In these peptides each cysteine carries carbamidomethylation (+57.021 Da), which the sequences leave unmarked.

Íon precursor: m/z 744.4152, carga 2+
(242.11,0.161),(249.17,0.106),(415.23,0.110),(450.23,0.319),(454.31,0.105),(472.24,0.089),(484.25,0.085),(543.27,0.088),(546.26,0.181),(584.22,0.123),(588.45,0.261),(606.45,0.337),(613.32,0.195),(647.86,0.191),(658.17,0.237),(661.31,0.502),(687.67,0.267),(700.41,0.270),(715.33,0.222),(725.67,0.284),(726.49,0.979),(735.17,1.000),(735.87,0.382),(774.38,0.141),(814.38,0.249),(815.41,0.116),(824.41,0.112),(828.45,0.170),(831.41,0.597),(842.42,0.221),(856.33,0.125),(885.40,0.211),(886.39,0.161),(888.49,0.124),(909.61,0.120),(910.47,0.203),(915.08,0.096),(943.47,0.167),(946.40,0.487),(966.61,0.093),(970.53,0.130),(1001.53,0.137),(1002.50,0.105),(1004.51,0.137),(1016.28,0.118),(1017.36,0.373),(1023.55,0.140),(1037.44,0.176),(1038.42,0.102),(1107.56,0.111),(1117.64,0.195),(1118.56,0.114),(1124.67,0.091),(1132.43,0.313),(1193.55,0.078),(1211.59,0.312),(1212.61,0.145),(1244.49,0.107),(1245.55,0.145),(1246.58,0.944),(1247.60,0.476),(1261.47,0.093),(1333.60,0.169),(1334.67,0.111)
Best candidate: LYSTIR[Label:13C(6)15N(4)]PYLESK[Label:13C(6)15N(2)] (very high)
Modifications: a heavy SILAC label on R6 and a heavy SILAC label on K12; Calculated monoisotopic mass: 1486.8150 Da; Bonds covered: 8 of 11; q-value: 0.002; Protein's organism: Homo sapiens; Observed mass: 1486.816 Da; Residues the ladder does not order: L1-Y2, R6-Y8
Peak labels: 242.11 is y2 | 249.17 is a2 | 484.25 is y4 | 606.45 is y10(2+) | 735.17 is p-H2O(2+) | 824.41 is b7-NH3 | 910.47 is y7 | 1004.51 is b8 | 1023.55 is y8 | 1107.56 is y9-NH3 | 1117.64 is b9 | 1118.56 is b9+i | 1124.67 is y9 | 1193.55 is y10-H2O | 1211.59 is y10 | 1212.61 is y10+i | 1246.58 is b10 | 1247.60 is b10+i | 1333.60 is b11 | 1334.67 is b11+i

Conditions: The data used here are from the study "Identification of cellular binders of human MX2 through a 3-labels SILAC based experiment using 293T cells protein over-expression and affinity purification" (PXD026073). The sample under study is from Homo sapiens. Sample details: strain: 293T; material: cell lysate; extract: streptavidin affinity purification. For digestion, trypsin was used. Mass spectrometer used: LTQ Orbitrap Velos. Fragments were measured at unit resolution, so match them within 0.5 m/z.